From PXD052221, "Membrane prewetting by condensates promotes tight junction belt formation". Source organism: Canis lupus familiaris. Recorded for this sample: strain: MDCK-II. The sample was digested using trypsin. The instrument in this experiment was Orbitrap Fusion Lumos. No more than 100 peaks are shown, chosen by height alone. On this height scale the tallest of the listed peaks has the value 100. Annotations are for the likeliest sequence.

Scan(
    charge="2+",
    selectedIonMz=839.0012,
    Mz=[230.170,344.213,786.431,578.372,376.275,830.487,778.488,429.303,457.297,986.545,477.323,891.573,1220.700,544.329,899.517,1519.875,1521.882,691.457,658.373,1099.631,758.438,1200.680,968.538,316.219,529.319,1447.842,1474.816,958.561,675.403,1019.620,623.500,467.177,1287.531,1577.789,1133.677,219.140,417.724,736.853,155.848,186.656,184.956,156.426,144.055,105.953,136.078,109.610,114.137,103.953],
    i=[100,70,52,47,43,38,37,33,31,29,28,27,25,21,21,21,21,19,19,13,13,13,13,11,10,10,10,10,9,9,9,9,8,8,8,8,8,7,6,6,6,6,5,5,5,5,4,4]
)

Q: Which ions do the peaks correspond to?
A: 376.275: y1+ +K(tmt); 477.323: y2+ +T; 578.372: y3+ +T; 691.457: y4+ +I; 778.488: y5+ +S; 891.573: y6+ +L; 1019.620: y7+ +Q; 1133.677: y8+ +N; 1220.700: y9+ +S; 344.213: b1+ +(tmt)-N; 457.297: b2+ +I; 544.329: b3+ +S; 658.373: b4+ +N; 786.431: b5+ +Q; 899.517: b6+ +L; 986.545: b7+ +S; 1099.631: b8+ +I; 1200.680: b9+ +T; 968.538: b7-H2O+; 316.219: a1+; 429.303: a2+; 758.438: a5+; 830.487: parent-NH3++; 230.170: intact tag

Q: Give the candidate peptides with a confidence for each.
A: (tmt)-NISNQLSITTK(tmt)
Certainty: 99%

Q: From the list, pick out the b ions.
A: b1, b2, b3, b4, b5, b6, b7, b8 and b9.